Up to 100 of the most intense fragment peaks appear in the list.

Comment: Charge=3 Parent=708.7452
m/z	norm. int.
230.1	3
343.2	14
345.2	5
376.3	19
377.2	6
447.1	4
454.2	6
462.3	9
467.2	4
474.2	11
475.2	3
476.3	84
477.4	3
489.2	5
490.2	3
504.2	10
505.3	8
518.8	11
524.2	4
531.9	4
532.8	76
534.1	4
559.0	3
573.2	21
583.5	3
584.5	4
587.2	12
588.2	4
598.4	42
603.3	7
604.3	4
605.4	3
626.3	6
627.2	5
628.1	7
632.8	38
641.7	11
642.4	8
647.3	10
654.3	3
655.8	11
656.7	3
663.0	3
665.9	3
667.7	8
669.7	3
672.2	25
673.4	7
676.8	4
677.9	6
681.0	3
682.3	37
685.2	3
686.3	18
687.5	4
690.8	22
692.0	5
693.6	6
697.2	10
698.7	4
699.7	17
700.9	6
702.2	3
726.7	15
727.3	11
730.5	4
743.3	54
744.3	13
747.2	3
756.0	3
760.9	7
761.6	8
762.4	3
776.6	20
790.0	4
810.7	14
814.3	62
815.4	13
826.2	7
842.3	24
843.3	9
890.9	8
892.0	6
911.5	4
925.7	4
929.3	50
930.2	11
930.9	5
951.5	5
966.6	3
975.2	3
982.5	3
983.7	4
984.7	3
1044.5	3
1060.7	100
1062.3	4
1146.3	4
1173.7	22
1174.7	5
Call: [TMT6plex]-IPFVQHLMSVAVVEAVR, 0.99
Calculated monoisotopic mass: 2123.2128 Da | Explained intensity: 59% | Bonds covered: 12 of 16 | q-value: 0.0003 | Protein match: Biotin--protein ligase (HLCS, P50747) | Residues: 538-554 | Precursor neutral mass: 2123.214 Da | Order taken from the database: P2-V4, A15-R17
Interpreted peaks:
ion	m/z
y3	345.2
y4	474.2
y5	573.2
y6	672.2
y7	743.3
y8	842.3
y9	929.3
y12^2	655.8
b1	343.2
b4	686.3
b5	814.3
b6	951.5
b6^2	476.3
b7^2	532.8
b8^2	598.4
b9^2	641.7
b11^2	726.7
b12^2	776.6
b14^2	890.9
y6-18	654.3
b9-18^2	632.8
b10-18^2	682.3
b3 or y11^2	587.2
y12-17^2 or y12-18^2	647.3
y4 iso1	475.2
y6 iso1	673.4
y7 iso1	744.3
b5 iso1	815.4
y8 iso1	843.3
y9 iso1	930.2

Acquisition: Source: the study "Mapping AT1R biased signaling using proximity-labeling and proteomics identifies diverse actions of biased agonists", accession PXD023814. Sample: Homo sapiens. Experimental condition: material: cells (streptavidin-enriched proximity-labeled proteins); genotype: doxycycline-inducible AT1R-APEX overexpression; extract: biotin-streptavidin enrichment; method: TMT multiplexed labeling, Orbitrap. Enzyme used for proteolysis: trypsin. MS/MS fragmentation: CID. Fragments were measured at unit resolution, so match them within 0.5 m/z.